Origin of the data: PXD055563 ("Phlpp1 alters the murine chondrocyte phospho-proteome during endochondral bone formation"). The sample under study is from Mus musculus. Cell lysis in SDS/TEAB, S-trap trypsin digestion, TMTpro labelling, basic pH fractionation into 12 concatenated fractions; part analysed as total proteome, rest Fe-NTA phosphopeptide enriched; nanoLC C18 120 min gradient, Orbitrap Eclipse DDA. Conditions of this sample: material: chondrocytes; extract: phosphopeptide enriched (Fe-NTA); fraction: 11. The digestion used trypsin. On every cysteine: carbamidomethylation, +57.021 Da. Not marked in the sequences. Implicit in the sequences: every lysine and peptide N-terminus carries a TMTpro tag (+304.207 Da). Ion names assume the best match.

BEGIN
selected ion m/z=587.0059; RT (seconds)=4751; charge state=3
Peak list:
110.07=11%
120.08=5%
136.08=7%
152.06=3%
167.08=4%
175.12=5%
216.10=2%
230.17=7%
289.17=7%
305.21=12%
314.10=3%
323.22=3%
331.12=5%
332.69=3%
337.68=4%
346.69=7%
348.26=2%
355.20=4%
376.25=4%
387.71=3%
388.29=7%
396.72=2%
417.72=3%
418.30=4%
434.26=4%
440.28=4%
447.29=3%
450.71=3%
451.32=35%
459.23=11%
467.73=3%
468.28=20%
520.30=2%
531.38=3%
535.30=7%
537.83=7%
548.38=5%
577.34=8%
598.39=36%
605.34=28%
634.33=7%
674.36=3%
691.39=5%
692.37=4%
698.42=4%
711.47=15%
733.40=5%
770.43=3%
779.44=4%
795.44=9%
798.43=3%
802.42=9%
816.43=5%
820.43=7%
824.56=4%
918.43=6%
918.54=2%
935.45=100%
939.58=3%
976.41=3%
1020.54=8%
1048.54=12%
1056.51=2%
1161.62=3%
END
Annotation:
  451.32 y1 +K
  598.39 y2 +F
  711.47 y3 +L
  824.56 y4 +L
  939.58 y5 +D
  468.28 b1 +Y
  605.34 b2 +H
  692.37 b3 +S
  346.69 b3++
  820.43 b4 +Q
  935.45 b5 +D
  1048.54 b6 +L
  1161.62 b7 +L
  674.36 b3-H2O
  337.68 b3-H2O++
  802.42 b4-H2O
  918.43 b5-NH3
  459.23 b5-H2O++
  440.28 a1
  577.34 a2
  1020.54 a6
  216.10 internal-SQ
  331.12 internal-SQD
  110.07 H immonium
  120.08 F immonium
  136.08 Y immonium
  305.21 cleaved tag
Match: YHSQDLLFK
Reliability: 99%
Lower-ranked matches: none in contention
Modified residues: only the fixed ones
Chemical formula: C70[13C]14H129N15[15N]4O21
Theoretical neutral mass: 1757.9962 Da
Error: -0.2 ppm
Intensity explained: 71%
Bond coverage: 8 of 8
Neutral mass: 1757.996 Da